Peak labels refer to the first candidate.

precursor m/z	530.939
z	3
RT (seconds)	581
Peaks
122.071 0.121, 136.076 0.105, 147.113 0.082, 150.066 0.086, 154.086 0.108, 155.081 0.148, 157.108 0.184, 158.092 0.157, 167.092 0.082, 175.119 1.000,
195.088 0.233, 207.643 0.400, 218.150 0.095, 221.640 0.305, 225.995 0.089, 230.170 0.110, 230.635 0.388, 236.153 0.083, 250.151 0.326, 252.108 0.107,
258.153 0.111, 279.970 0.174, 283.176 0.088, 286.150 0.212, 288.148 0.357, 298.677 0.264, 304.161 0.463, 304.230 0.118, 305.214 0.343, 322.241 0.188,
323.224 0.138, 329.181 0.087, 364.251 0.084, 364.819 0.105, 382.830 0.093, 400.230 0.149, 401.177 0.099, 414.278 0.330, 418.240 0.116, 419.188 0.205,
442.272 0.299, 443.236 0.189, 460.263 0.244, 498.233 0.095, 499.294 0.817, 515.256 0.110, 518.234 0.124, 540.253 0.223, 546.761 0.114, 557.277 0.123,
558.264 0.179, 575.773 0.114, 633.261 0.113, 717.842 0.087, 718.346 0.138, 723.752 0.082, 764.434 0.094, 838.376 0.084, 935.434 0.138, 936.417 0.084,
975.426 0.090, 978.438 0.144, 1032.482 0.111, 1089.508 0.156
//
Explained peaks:
175.119	y1
304.161	y2
460.263	y3
230.635	y3++
288.148	y4++
498.233	y8++
546.761	y9++
442.272	b1
221.640	b1++
499.294	b2
250.151	b2++
298.677	b3++
764.434	b5
157.108	y1-H2O
158.092	y1-NH3
286.150	y2-H2O
443.236	y3-NH3
557.277	y4-H2O
558.264	y4-NH3
978.438	y8-NH3
414.278	a1
155.081	internal-GP
401.177	internal-DRE
518.234	internal-PPAHD
633.261	internal-PPAHDD
305.214	tag ion
Top candidate: [TMTpro]-HGPPAHDDRER
Chance of being right: 99%
Next best: n/a
Formula: C60[13C]7H104N22[15N]2O21; Share of listed intensity explained: 60%; Backbone bonds with an ion: 8 of 10; From protein: Voltage-dependent P/Q-type calcium channel subunit alpha-1A (Cacna1a, P54282); Precursor neutral mass: 1589.795 Da; Order not fixed by the main ion series: P4-A5, H6-D7

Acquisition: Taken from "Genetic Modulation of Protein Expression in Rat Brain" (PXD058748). The specimen is from Rattus norvegicus. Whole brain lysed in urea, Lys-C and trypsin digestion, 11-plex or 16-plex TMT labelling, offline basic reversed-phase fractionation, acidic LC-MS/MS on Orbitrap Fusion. Conditions of this sample: material: whole brain. Protease used: trypsin. Instrument: Orbitrap Fusion; fragmentation: HCD.